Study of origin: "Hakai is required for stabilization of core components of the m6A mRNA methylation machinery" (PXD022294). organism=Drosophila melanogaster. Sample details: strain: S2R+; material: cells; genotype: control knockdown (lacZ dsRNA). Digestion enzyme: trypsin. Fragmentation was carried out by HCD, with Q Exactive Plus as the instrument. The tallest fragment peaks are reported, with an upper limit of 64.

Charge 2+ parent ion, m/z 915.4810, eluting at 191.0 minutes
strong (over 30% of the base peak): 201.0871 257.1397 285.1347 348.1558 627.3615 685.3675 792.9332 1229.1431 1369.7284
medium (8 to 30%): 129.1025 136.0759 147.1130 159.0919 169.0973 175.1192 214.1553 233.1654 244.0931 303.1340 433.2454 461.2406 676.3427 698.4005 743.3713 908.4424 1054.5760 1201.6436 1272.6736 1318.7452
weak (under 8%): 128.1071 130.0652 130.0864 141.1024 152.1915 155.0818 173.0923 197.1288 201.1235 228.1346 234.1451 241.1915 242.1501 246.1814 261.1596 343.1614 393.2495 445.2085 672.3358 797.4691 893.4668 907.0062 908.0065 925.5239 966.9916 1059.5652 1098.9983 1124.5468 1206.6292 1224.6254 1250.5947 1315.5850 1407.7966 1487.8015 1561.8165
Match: AQ(+0.98)FLPAFEQVAPHFVK 98%
Modified residues: deamidation on Q2; Molecular formula: C89H128N20O22; Share of listed intensity explained: 62%; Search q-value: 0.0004; Protein match: FI07923p (Karybeta3, Q9VN44); Location: 856-871; Protein's organism: Drosophila melanogaster
Annotated peaks: 129.10 [y1-H2O], 130.09 [y1-NH3], 141.10 [internal PA-CO], 147.11 [y1], 169.10 [internal PA], 173.09 [a2], 201.09 [b2], 228.13 [internal QV], 233.17 [internal FL-CO], 246.18 [y2], 257.14 [internal HF-CO], 261.16 [internal FL], 285.13 [internal HF], 348.16 [b3], 393.25 [y3], 433.25 [a4], 445.21 [internal PAFE], 461.24 [b4], 627.36 [y5], 672.34 [internal PAFEQV], 685.37 [y12^2], 698.40 [y6], 797.47 [y7], 925.52 [y8], 1054.58 [y9], 1201.64 [y10], 1272.67 [y11], 1369.73 [y12]